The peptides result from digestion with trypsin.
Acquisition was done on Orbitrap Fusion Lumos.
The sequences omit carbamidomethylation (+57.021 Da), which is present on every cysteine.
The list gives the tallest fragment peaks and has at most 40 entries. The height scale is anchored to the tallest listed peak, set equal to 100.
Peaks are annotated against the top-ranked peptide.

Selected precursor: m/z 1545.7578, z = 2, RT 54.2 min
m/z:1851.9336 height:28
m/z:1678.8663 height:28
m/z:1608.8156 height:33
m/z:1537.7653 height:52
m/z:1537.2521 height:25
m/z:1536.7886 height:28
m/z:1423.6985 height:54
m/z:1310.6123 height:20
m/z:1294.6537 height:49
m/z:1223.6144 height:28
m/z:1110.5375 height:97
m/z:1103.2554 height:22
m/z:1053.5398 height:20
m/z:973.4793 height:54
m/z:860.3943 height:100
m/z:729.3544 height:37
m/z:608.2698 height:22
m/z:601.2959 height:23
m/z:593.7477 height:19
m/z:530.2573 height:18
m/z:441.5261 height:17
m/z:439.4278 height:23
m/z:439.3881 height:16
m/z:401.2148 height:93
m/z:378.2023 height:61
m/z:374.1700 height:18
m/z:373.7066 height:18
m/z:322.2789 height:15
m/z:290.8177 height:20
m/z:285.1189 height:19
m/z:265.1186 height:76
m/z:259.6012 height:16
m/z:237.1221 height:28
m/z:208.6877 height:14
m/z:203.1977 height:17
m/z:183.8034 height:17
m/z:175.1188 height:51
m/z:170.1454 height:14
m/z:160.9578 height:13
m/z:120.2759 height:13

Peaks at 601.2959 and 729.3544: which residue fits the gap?
The two peaks differ by 128.0585; this matches glutamine (Q), residue mass 128.0586.

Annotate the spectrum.
175.1188 → y1 +R
401.2148 → y3 +PE
530.2573 → y4 +E
601.2959 → y5 +A
729.3544 → y6 +Q
860.3943 → y7 +M
973.4793 → y8 +I
1110.5375 → y9 +H
1223.6144 → y10 +L
1294.6537 → y11 +A
1423.6985 → y12 +E
1536.7886 → y13 +L
1678.8663 → y15 +AA
1053.5398 → y20^2
265.1186 → b2 +TY
378.2023 → b3 +I
237.1221 → a2
1537.2521 → p-NH3^2
374.1700 → int(ASNT)
1537.7653 → p-NH3^2 iso1

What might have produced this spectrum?
TYIFSASNTPSATAAALEALHIMQAEPER (prob. 0.99)

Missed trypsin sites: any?
None present.

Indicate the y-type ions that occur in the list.
y1, y3, y4, y5, y6, y7, y8, y9, y10, y11, y12, y13, y15 and y20.

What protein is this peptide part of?
8-amino-7-oxononanoate synthase (PIOMA14_I_0560, A0A0S3UHR4), residues 284 to 312 (other genes whose proteins hold it: 9).

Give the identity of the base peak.
The ion y7 accounts for m/z 860.3943: the last 7 residues (MQAEPER), charge 1+.